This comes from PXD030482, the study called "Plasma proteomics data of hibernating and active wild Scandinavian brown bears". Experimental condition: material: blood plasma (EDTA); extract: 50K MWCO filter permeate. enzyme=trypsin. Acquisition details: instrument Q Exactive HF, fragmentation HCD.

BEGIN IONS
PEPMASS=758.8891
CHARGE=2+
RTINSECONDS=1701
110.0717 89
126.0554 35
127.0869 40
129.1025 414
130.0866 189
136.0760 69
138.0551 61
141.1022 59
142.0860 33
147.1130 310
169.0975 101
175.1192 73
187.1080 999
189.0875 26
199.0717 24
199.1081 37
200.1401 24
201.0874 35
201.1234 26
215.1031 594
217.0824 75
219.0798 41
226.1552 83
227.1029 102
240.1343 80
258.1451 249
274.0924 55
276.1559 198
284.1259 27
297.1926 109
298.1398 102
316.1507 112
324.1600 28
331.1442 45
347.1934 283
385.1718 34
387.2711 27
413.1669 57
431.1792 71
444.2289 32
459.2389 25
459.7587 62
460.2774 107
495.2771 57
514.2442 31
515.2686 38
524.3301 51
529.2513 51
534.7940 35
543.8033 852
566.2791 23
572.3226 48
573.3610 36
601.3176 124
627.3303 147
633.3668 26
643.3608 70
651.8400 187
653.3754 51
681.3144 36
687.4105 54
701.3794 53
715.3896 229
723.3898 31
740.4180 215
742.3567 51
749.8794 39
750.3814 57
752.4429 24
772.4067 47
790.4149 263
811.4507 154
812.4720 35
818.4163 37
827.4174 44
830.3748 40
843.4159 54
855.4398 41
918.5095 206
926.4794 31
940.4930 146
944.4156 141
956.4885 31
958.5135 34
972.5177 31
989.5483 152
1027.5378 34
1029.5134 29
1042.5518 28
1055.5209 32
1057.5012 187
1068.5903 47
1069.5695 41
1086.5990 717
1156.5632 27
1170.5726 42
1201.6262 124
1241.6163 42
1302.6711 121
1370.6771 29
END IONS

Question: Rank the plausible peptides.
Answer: DVTDPAKCNLLAEK [99%]

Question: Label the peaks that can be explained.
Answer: 187.1080 a(2); 543.8033 y(10)(2+); 1086.5990 y(10); 215.1031 b(2); 129.1025 y(1)-H2O; 147.1130 y(1); 347.1934 y(3); 790.4149 y(7); 258.1451 y(2)-H2O; 918.5095 y(8); 276.1559 y(2); 130.0866 y(1)-NH3; 651.8400 y(12)(2+); 1057.5012 b(10); 989.5483 y(9); 627.3303 PAKCNL internal; 944.4156 b(9); 601.3176 y(11)(2+); 1201.6262 y(11); 1302.6711 y(12); 316.1507 b(3); 297.1926 PAK internal; 460.2774 y(4); 298.1398 b(3)-H2O; 169.0975 PA internal; 217.0824 TD internal; 431.1792 b(4); 459.7587 y(8)(2+); 141.1022 PA-CO internal; 495.2771 y(9)(2+); 750.3814 precursor-NH3(2+); 413.1669 b(4)-H2O; 687.4105 y(6); 701.3794 y(13)(2+); 529.2513 b(10)(2+); 1068.5903 y(10)-H2O; 772.4067 y(7)-H2O; 331.1442 CNL internal; 1241.6163 b(12); 1069.5695 y(10)-NH3; 830.3748 b(8); 749.8794 precursor-H2O(2+); 573.3610 y(5); 201.0874 AE internal; 534.7940 y(10)-H2O(2+); 385.1718 TDPA internal; 444.2289 CNLL internal; 514.2442 PAKCN internal; 972.5177 y(9)-NH3; 1370.6771 b(13); 284.1259 DPA internal; 189.0875 TD-CO internal; 201.1234 VT internal; 459.2389 KCNL internal; 200.1401 AK internal; 199.0717 TD-H2O internal

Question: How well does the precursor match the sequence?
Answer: Error +2.2 ppm vs. calculated m/z 758.8874.